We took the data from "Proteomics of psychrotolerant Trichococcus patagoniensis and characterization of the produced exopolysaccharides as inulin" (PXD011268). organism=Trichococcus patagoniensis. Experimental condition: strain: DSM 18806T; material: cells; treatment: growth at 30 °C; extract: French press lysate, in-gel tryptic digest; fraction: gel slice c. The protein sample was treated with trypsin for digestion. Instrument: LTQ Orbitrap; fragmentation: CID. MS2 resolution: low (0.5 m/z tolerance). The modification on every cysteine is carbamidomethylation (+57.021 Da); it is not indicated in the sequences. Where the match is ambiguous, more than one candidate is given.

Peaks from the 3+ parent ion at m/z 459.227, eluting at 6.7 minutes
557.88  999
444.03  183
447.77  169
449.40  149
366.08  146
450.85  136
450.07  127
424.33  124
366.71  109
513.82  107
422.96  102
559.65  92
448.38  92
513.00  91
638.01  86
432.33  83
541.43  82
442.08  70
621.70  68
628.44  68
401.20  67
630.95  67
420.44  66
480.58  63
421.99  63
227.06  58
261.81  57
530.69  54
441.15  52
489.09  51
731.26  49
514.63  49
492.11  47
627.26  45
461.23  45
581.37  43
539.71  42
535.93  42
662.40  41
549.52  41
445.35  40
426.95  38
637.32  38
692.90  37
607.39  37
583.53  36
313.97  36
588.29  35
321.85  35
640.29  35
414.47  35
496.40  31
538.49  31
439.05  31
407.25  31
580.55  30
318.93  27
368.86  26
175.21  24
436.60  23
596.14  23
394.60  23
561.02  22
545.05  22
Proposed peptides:
1. TCSGSGAKPGTQPK: 98%
Modified residues: only the fixed ones
Chemical formula: C55H94N18O21S
Explained intensity: 23%
Protein: Chaperone protein DnaJ (dnaJ, A0A2T5ILN7)
Residues: 151-164
Neutral mass: 1374.659 Da
Stretches of unproven order: S3-K8, P9-K14
Interpreted peaks: 627.26 (y6), 557.88 (y12++), 638.01 (y13++ +C)